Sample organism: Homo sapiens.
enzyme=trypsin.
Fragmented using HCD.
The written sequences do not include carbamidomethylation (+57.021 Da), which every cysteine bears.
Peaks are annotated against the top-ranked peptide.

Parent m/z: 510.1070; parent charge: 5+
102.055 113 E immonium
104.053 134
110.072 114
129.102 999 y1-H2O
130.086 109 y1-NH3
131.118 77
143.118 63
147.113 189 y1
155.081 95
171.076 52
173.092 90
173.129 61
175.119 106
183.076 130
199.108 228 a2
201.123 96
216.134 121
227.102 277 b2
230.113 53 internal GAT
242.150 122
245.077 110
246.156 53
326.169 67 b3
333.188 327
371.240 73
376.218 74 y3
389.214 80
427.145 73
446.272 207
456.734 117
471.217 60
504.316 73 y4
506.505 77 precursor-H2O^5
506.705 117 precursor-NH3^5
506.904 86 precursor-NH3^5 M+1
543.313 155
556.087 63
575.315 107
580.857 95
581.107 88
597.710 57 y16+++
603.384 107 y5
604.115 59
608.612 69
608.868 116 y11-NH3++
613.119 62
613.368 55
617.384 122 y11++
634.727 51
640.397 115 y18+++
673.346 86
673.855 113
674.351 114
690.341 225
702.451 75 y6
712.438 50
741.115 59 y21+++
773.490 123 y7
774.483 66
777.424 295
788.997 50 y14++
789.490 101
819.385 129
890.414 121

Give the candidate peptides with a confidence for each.
  PEVSSKGATISKKGFKKAVVKTQK (99%)